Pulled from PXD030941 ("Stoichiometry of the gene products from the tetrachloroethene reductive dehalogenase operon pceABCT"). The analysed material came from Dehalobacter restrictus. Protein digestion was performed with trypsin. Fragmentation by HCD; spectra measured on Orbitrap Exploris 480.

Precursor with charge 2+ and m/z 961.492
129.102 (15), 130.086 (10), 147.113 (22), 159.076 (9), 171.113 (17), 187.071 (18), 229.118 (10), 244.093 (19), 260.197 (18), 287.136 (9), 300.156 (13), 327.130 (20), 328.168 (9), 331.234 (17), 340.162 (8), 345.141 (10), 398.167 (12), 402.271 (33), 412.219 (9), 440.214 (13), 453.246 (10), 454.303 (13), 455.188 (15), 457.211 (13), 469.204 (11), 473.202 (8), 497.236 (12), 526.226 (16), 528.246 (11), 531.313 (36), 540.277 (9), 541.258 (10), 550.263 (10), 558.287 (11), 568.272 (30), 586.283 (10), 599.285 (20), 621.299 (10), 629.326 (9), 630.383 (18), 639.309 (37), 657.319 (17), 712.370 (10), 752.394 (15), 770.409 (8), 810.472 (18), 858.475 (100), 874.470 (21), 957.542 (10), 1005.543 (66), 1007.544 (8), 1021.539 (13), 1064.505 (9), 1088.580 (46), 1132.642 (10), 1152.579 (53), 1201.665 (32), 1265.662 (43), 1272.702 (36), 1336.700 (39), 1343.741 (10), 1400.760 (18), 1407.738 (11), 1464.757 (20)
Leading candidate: LGEGTGAALM(ox)FPMVEAALK (very high, 98%)
Modifications: oxidation on M10; Chemical formula: C85H140N20O26S2; Monoisotopic mass: 1920.9689 Da; Matched intensity: 79%; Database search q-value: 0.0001; Protein match: Nicotinate-nucleotide--dimethylbenzimidazole phosphoribosyltransferase (cobT, A0A857DIK5); Residues: 336-354; Organism: Dehalobacter restrictus; Neutral mass: 1920.969 Da
Ions assigned: 147.113 -> y1; 260.197 -> y2; 331.234 -> y3; 402.271 -> y4; 531.313 -> y5; 630.383 -> y6; 858.475 -> y8; 1005.543 -> y9; 1152.579 -> y10; 1265.662 -> y11; 1336.700 -> y12; 1407.738 -> y13; 1464.757 -> y14; 171.113 -> b2; 300.156 -> b3; 586.283 -> b7; 657.319 -> b8; 770.409 -> b9; 1064.505 -> b11; 129.102 -> y1-H2O; 130.086 -> y1-NH3; 1088.580 -> y10-CH4SO; 1201.665 -> y11-CH4SO; 1272.702 -> y12-CH4SO; 1343.741 -> y13-CH4SO; 1400.760 -> y14-CH4SO; 440.214 -> b5-H2O; 497.236 -> b6-H2O; 568.272 -> b7-H2O; 639.309 -> b8-H2O; 752.394 -> b9-H2O; 558.287 -> a7; 629.326 -> a8; 159.076 -> internal GT; 187.071 -> internal GE; 229.118 -> internal VE; 244.093 -> internal GEG; 287.136 -> internal GTGA; 328.168 -> internal PMV; 345.141 -> internal GEGT; 457.211 -> internal PMVE; 528.246 -> internal PMVEA; 599.285 -> internal PMVEAA